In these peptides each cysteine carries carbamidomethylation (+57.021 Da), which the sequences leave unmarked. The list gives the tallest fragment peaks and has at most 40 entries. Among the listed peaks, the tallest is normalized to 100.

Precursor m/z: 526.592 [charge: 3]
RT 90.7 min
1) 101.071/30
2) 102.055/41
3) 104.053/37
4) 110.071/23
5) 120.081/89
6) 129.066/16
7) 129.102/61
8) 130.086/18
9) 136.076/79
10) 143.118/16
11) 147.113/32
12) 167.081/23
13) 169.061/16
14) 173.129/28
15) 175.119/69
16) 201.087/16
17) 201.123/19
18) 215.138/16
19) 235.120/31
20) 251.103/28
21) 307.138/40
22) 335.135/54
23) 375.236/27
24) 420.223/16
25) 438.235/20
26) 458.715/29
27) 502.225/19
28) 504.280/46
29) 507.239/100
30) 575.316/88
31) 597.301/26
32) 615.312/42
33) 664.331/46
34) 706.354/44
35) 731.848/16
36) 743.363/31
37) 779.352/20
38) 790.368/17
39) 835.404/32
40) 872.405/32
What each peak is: 175.12 [y1 +R] | 375.24 [y3 +VT] | 504.28 [y4 +E] | 575.32 [y5 +A] | 706.35 [y6 +M] | 835.40 [y7 +Q[Deamidated]] | 502.23 [b4] | 615.31 [b5 +L] | 743.36 [b6 +Q] | 872.41 [b7 +Q[Deamidated]] | 597.30 [b5-H2O] | 102.06 [a1] | 101.07 [Imm-Q] | 104.05 [Imm-M]
Peptide: ERESLQQ[Deamidated]MAEVTR - high, 98%
Bond coverage: 8 of 12 | Protein match: Glucosidase 2 subunit beta (PRKCSH, P14314) | Protein's organism: Homo sapiens | Observed mass: 1576.754 Da | Stretches of unproven order: E1-S4, V11-T12

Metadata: Taxon: Homo sapiens. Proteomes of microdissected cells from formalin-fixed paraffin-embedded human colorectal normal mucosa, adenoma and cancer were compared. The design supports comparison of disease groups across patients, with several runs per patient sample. Sample details: material: colorectal tissue, microdissected cells (FFPE); clinical group: cancer. The protease used was trypsin. For these spectra the fragmentation method was HCD.